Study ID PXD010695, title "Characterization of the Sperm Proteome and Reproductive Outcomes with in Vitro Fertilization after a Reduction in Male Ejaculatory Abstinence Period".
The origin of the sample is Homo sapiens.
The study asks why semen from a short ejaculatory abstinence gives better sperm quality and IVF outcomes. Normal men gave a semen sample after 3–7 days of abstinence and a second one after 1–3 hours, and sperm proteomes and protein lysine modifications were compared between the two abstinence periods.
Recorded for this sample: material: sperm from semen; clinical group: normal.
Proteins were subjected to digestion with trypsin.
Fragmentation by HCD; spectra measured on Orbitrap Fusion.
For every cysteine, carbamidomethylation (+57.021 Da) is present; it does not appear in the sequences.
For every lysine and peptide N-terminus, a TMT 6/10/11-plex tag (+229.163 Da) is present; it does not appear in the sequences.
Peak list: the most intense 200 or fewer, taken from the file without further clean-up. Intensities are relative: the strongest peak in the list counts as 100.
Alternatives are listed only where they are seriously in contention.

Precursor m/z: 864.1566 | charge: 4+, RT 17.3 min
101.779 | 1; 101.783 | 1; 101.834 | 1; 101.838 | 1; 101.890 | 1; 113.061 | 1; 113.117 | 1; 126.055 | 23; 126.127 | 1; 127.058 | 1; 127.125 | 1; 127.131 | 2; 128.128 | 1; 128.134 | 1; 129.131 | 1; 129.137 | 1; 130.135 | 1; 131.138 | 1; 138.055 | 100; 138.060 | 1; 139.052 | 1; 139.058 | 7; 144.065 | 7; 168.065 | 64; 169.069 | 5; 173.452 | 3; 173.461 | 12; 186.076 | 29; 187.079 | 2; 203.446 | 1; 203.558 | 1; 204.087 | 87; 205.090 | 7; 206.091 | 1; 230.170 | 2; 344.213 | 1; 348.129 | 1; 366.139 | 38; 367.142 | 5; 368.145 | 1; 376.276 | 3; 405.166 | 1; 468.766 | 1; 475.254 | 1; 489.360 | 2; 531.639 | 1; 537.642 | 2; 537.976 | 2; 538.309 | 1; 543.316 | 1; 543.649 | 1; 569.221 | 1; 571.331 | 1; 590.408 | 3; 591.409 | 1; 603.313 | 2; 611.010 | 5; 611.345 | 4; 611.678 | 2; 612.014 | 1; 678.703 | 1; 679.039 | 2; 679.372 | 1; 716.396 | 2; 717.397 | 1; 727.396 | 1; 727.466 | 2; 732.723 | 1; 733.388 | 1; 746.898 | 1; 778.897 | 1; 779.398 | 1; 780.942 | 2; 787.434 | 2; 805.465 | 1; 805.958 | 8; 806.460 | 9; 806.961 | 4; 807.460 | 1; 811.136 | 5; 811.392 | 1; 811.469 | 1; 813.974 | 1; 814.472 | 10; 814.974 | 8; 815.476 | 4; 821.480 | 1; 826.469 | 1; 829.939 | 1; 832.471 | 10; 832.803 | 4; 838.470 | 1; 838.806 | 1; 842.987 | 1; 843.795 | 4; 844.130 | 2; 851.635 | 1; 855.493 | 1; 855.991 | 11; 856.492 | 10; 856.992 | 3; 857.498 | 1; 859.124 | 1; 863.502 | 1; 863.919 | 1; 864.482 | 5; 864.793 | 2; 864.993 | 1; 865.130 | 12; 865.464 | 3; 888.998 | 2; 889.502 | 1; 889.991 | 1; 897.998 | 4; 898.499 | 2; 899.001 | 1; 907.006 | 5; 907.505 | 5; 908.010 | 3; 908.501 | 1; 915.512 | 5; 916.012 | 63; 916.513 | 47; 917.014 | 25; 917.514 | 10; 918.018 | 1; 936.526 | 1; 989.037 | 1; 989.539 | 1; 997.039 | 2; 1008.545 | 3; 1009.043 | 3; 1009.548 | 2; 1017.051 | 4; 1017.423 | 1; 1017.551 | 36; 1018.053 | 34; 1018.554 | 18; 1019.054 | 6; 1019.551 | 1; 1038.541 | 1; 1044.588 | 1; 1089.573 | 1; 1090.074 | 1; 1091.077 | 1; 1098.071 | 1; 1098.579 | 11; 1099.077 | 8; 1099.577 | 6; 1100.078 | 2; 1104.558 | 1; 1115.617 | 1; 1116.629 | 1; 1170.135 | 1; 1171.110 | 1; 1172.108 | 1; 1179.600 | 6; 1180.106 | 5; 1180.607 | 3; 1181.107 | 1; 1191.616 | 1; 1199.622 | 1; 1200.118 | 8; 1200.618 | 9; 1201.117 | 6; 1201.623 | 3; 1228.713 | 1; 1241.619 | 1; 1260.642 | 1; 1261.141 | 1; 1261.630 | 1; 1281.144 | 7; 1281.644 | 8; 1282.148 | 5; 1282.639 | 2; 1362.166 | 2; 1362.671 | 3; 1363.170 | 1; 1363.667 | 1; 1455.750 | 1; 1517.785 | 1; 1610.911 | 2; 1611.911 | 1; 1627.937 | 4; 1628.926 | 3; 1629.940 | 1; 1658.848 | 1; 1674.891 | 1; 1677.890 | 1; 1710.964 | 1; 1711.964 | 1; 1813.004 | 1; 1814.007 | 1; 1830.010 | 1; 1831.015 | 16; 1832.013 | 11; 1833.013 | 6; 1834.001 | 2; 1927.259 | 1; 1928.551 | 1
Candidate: NMQIAN[+1825.6610]HTLK
Match confidence: good, 90%
Chemical formula: C135[13C]8H239N23[15N]2O69S
Monoisotopic mass: 3452.5891 Da
Precursor mass error: +2.4 ppm
Explained intensity: 70%
Observed mass: 3452.597 Da
Stretches of unproven order: N1-M2
Assignments: 376.276 is y1, 489.360 is y2, 590.408 is y3, 727.466 is y4, 475.254 is b2, 603.313 is b3, 716.396 is b4, 787.434 is b5, 138.055 is HexNAc fragment, 144.065 is HexNAc fragment, 168.065 is HexNAc-2H2O, 186.076 is HexNAc-H2O, 204.087 is HexNAc, 366.139 is HexHexNAc, 543.316 is Y0 3+, 611.010 is Y1 3+, 732.723 is Y3 3+, 814.472 is Y0 2+, 916.012 is Y1 2+, 1017.551 is Y2 2+, 1098.579 is Y3 2+, 1179.600 is Y4 2+, 1627.937 is Y0, 1831.015 is Y1, 230.170 is intact tag, 126.127 is reporter ion, 127.125 is reporter ion, 127.131 is reporter ion, 128.128 is reporter ion, 128.134 is reporter ion, 129.131 is reporter ion, 129.137 is reporter ion, 130.135 is reporter ion, 131.138 is reporter ion, 139.058 is HexNAc fragment iso1, 169.069 is HexNAc-2H2O iso1, 187.079 is HexNAc-H2O iso1, 205.090 is HexNAc iso1, 206.091 is HexNAc iso2, 367.142 is HexHexNAc iso1, 368.145 is HexHexNAc iso2, 543.649 is Y0 3+ iso1, 591.409 is y3 iso1, 611.345 is Y1 3+ iso1, 611.678 is Y1 3+ iso2, 612.014 is Y1 3+ iso3, 717.397 is b4 iso1, 814.974 is Y0 2+ iso1, 815.476 is Y0 2+ iso2, 916.513 is Y1 2+ iso1, 917.014 is Y1 2+ iso2, 917.514 is Y1 2+ iso3, 1018.053 is Y2 2+ iso1, 1018.554 is Y2 2+ iso2, 1019.054 is Y2 2+ iso3, 1099.077 is Y3 2+ iso1, 1099.577 is Y3 2+ iso2, 1100.078 is Y3 2+ iso3, 1180.106 is Y4 2+ iso1, 1180.607 is Y4 2+ iso2, 1181.107 is Y4 2+ iso3, 1832.013 is Y1 iso1, 1833.013 is Y1 iso2, 1834.001 is Y1 iso3